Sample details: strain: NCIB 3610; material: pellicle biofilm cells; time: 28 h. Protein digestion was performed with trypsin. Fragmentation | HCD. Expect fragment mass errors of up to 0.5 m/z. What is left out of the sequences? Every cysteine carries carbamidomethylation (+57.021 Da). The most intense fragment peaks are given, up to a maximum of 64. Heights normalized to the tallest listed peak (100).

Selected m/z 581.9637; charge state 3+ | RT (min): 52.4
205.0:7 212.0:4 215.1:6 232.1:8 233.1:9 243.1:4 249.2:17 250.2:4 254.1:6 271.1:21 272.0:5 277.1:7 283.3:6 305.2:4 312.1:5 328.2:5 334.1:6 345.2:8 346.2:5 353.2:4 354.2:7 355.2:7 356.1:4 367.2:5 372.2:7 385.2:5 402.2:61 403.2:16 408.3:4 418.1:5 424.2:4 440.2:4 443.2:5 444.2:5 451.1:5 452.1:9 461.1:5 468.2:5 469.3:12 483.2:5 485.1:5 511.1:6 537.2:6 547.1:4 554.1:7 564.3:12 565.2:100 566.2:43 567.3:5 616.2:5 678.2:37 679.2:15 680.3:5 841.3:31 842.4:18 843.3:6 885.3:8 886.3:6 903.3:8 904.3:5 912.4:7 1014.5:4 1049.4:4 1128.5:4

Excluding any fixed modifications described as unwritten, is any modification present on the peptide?
No.

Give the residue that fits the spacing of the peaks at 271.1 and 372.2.
They sit 101.1 apart, and that matches threonine (T) (residue mass 101.0).

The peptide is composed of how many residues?
Residues: 16.

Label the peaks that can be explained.
232.1 -> y_2 +GR, 345.2 -> y_3 +I, 402.2 -> y_4 +G, 565.2 -> y_5 +Y, 678.2 -> y_6 +I, 841.3 -> y_7 +Y, 912.4 -> y_8 +A, 1128.5 -> y_10 +DT, 271.1 -> b_3 +NGV, 372.2 -> b_4 +T, 616.2 -> b_6 +ML, 903.3 -> b_9 +DTA, 452.1 -> b_9++, 328.2 -> y_3-NH3, 385.2 -> y_4-NH3, 254.1 -> b_3-NH3, 354.2 -> b_4-H2O, 485.1 -> b_5-H2O, 1049.4 -> b_10-NH3, 243.1 -> a_3, 403.2 -> y_4 iso1, 566.2 -> y_5 iso1, 679.2 -> y_6 iso1, 842.4 -> y_7 iso1, 904.3 -> b_9 iso1

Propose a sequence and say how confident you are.
NGVTMLDTAYIYGIGR
Confidence in the match: 0.99

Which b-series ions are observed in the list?
b3, b4, b6 and b9.